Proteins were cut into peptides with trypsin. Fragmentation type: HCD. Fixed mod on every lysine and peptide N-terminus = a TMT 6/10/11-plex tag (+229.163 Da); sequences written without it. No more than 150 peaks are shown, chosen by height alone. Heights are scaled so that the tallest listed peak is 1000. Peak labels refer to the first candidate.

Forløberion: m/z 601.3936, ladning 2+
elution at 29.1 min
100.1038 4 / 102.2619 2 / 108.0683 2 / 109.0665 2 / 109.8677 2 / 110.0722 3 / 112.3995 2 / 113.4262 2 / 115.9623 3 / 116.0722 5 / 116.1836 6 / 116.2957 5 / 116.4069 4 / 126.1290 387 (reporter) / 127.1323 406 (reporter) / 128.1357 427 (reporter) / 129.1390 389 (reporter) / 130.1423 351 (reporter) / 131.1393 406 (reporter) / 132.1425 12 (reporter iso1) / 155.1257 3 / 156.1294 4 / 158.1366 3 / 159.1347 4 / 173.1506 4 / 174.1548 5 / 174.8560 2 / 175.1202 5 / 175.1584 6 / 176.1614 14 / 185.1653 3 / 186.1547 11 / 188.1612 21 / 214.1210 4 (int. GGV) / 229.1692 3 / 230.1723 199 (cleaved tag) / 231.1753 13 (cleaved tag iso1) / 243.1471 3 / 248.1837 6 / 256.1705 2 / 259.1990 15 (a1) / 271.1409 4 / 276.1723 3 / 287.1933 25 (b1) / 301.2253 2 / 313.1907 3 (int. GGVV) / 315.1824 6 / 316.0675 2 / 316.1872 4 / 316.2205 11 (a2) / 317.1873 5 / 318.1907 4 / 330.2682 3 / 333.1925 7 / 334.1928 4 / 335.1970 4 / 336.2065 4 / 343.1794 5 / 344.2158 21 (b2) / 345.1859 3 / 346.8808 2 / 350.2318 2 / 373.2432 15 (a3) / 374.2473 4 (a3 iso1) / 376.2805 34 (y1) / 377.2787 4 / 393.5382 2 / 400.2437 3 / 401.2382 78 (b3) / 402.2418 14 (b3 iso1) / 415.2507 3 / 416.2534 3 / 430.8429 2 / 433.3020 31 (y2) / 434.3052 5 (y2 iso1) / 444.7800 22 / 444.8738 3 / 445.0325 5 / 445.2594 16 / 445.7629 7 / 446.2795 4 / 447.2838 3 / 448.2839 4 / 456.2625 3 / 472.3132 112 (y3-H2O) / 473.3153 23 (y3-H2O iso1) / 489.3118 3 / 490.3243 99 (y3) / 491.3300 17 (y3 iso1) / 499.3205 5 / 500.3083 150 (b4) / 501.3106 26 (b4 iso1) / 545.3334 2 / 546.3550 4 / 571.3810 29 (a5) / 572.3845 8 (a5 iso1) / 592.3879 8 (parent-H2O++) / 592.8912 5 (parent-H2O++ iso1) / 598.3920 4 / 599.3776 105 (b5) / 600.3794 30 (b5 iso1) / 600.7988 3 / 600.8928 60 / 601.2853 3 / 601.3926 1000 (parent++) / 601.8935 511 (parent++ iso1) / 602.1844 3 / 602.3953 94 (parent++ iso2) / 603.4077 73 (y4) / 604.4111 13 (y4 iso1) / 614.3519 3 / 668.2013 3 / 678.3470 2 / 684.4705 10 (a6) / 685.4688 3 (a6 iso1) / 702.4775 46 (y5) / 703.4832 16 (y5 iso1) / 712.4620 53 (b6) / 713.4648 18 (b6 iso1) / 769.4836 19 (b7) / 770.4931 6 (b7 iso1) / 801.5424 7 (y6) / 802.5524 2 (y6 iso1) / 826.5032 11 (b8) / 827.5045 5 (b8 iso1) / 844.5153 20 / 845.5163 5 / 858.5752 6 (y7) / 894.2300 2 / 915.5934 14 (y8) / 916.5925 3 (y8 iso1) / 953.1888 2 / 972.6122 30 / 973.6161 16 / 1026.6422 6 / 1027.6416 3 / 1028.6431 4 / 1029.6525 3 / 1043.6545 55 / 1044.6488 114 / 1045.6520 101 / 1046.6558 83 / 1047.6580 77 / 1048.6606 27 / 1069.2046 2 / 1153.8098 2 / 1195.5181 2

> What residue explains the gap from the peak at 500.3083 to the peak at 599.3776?
gap=99.0693; residue=valine (V); residue mass=99.0684

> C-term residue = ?
The residue is lysine (K).

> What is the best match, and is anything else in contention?
GGGVVLGGK, almost certain

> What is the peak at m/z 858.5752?
At m/z 858.5752 the ion is y7, which denotes the last 7 residues (GVVLGGK), charge 1+.

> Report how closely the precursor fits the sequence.
The computed m/z is 601.3871; the error is therefore +10.8 ppm.

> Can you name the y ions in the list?
y1, y2, y3, y4, y5, y6, y7 and y8.